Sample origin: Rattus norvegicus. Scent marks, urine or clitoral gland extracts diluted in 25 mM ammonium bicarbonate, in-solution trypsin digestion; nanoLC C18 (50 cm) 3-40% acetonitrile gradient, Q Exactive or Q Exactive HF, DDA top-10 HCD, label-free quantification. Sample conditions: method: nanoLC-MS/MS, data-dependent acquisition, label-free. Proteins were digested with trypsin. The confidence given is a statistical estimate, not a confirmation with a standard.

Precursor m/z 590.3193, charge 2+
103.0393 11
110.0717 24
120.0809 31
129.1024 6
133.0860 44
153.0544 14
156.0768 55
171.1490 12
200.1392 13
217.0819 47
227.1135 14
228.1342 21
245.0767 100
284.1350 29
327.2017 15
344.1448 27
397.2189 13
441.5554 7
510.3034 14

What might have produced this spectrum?
- DEVVQVLLGAH, 0.90

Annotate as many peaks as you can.
b(2) (245.0767) | y(1) (156.0768) | a(2) (217.0819) | y(3) (284.1350) | b(3) (344.1448) | imm H (110.0717) | internal VQ (228.1342) | internal VVQ (327.2017) | y(5) (510.3034) | y(2) (227.1135) | y(4) (397.2189) | internal VQ-CO (200.1392)

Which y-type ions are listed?
y1, y2, y3, y4 and y5.

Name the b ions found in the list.
b2 and b3.

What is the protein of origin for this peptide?
Complement factor D (Cfd, P32038), residues 74 to 84.